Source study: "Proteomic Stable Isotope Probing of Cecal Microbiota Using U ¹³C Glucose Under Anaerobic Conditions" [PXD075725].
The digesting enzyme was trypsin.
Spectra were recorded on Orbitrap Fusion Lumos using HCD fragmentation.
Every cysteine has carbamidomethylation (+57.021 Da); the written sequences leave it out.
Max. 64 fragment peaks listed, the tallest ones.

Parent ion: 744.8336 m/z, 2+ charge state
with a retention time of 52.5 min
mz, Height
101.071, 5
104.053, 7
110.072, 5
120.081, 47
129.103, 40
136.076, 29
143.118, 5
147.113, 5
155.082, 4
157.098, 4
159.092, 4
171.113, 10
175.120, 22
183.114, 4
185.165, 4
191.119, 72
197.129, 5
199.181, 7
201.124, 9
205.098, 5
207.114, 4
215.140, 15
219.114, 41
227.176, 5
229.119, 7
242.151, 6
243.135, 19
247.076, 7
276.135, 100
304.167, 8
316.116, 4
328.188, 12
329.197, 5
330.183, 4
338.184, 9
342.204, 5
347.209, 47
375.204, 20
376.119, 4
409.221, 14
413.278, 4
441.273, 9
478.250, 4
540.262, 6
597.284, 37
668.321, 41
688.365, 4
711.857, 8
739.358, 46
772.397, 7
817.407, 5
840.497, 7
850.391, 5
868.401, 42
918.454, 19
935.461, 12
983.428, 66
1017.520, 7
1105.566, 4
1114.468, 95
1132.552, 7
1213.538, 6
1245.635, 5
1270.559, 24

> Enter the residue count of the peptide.
Number of residues: 14.

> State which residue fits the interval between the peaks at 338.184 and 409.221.
The gap amounts to 71.037; the matching residue is alanine (A) at residue mass 71.037.

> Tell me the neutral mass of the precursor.
With 1.00728 as the proton mass, (m/z − 1.00728) × 2 = 1487.653 Da.

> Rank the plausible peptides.
AFGVMDEAAGMAYR
Reliability: secure

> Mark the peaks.
| m/z | ion |
|---|---|
| 175.120 | y1 |
| 338.184 | y2 |
| 409.221 | y3 |
| 540.262 | y4 |
| 597.284 | y5 |
| 668.321 | y6 |
| 739.358 | y7 |
| 868.401 | y8 |
| 983.428 | y9 |
| 1114.468 | y10 |
| 1213.538 | y11 |
| 1270.559 | y12 |
| 219.114 | b2 |
| 276.135 | b3 |
| 375.204 | b4 |
| 850.391 | y8-H2O |
| 191.119 | a2 |
| 347.209 | a4 |
| 129.103 | int. GV-CO |
| 157.098 | int. GV |
| 205.098 | int. FG |
| 247.076 | int. MD |
| 304.167 | int. FGV |
| 316.116 | int. DEA |
| 376.119 | int. MDE |
| 104.053 | imm. M |
| 120.081 | imm. F |
| 136.076 | imm. Y |

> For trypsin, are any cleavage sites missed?
No site was missed.

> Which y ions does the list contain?
y1, y2, y3, y4, y5, y6, y7, y8, y9, y10, y11 and y12.

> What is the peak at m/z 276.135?
m/z 276.135 is due to b3, that is, the first 3 residues (AFG), charge 1+.